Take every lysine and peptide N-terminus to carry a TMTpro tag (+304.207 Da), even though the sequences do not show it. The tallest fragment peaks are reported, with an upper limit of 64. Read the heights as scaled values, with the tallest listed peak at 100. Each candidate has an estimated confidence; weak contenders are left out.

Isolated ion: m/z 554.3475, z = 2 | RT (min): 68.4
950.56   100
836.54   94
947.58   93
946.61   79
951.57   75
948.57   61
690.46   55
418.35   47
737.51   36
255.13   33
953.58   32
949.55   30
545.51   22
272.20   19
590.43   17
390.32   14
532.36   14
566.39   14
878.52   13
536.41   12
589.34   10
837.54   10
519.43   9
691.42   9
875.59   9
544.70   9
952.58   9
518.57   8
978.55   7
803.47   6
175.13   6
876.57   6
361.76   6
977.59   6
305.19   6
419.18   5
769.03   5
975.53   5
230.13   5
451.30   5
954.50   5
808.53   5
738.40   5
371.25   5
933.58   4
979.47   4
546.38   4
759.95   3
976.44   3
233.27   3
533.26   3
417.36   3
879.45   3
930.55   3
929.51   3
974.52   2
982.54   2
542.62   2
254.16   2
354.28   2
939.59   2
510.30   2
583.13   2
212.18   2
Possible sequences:
  ITAFVPR: 99%
Mods: only the fixed ones | Elemental formula: C46[13C]7H87N11[15N]2O12 | Mass error: +2.9 ppm | Matched intensity: 35% | Backbone bonds with an ion: 6 of 6 | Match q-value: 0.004 | Protein match: Small ribosomal subunit protein uS12 (RpS23, Q8T3U2) | Protein positions: 81-87 | Taxon: Drosophila melanogaster | Measured neutral mass: 1106.680 Da | Stretches of unproven order: none
Ion assignments:
175.13 → y1
254.16 → y2-H2O
272.20 → y2
354.28 → y3-NH3
371.25 → y3
390.32 → a1
418.35 → b1
419.18 → b1 iso1
519.43 → b2
545.51 → precursor-H2O++
589.34 → y5
590.43 → b3
690.46 → y6
691.42 → y6 iso1
737.51 → b4
738.40 → b4 iso1
808.53 → a5
836.54 → b5
837.54 → b5 iso1
933.58 → b6

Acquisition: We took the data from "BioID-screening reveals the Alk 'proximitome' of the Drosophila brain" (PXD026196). The biological material was derived from Drosophila melanogaster. Sample conditions: material: larval brain; extract: streptavidin pull-down of biotinylated proteins. The peptides come from proteins digested with trypsin. MS instrument: Orbitrap Fusion Lumos | fragmentation: CID. MS2 resolution: low (0.5 m/z tolerance).